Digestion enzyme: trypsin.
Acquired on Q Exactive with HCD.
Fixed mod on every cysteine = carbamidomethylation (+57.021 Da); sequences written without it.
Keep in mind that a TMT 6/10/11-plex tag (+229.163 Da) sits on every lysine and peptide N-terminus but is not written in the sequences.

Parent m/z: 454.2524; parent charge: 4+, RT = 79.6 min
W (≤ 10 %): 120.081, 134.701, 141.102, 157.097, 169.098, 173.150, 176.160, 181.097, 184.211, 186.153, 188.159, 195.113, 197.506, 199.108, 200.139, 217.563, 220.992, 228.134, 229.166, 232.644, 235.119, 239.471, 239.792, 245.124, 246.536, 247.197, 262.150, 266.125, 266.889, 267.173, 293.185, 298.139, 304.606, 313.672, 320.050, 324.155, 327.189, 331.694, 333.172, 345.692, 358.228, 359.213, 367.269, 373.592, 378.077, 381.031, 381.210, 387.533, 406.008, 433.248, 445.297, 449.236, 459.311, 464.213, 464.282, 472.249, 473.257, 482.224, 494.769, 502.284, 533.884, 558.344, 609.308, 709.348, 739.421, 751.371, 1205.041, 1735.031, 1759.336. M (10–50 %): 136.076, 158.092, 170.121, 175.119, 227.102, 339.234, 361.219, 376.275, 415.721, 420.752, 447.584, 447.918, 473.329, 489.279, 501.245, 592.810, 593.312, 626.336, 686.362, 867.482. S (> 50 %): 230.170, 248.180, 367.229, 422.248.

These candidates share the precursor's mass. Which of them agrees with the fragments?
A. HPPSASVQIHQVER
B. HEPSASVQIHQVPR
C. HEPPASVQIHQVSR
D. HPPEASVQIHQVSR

Answer: D
Matched b and y ions per candidate: 4 for A, 2 for B, 11 for C and 13 for D.

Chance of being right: 0.99
Peak labels: y(1)-NH3+ at 158.092 | y(1)+ at 175.119 | intact tag at 230.170 | b(2)++ at 232.644 | y(2)-NH3+ at 245.124 | y(2)+ at 262.150 | int PEA at 298.139 | y(5)++ at 313.672 | int PPE at 324.155 | a(1)+ at 339.234 | b(4)++ at 345.692 | y(3)+ at 361.219 | b(1)+ at 367.229 | b(5)++ at 381.210 | b(6)-H2O++ at 415.721 | b(2)+ at 464.282 | y(4)-NH3+ at 472.249 | int PPEAS at 482.224 | y(4)+ at 489.279 | y(5)-NH3+ at 609.308 | y(5)+ at 626.336 | y(6)+ at 739.421 | y(7)+ at 867.482